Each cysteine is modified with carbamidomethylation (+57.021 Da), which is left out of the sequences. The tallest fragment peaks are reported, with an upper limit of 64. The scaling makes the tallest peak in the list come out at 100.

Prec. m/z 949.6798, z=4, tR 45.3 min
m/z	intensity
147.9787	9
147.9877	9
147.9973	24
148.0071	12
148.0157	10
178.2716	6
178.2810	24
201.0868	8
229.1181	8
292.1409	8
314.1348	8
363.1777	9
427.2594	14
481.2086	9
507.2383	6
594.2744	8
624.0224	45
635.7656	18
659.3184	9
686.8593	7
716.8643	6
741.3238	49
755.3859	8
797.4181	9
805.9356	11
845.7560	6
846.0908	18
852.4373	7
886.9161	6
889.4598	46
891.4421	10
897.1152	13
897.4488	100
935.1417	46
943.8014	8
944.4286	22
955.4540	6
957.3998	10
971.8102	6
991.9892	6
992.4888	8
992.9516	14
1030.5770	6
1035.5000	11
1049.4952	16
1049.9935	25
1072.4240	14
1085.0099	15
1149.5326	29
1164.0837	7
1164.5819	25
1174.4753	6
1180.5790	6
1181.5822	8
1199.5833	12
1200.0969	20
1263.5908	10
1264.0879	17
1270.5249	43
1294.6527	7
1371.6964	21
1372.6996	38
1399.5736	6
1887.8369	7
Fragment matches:
314.1348	internal PTD
481.2086	y4
635.7656	y11^2
741.3238	y6
886.9161	b14^2
944.4286	b15^2
957.3998	y8
992.9516	b16^2
1049.4952	b17^2
1049.9935	b17^2 iso1
1072.4240	y9
1085.0099	b18^2
1149.5326	b19^2
1263.5908	b21^2
1264.0879	b21^2 iso1
1270.5249	y11
1399.5736	y12
1887.8369	b15
Plausible peptides:
- SWDFLNSYRHTHLDDPIAEVEPTDSEPYSCSK, highly likely, 90%
Modifications: only the fixed ones
Formula: C166H239N43O58S
Calculated mass: 3794.6795 Da
Error: +2.8 ppm
Explained intensity: 31%
Bonds covered: 12 of 31
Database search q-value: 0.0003
Taxon: Homo sapiens
Observed mass: 3794.690 Da
Order taken from the database: S1-D14, P22-T23, S25-E26, P27-Y28, S29-K32

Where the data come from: Organisms in this study: Homo sapiens and Mus musculus. Sample details: genotype: JMJD5 wild type. Peptides were generated by digestion with trypsin. Precursors were fragmented using HCD; instrument: Orbitrap Fusion Lumos.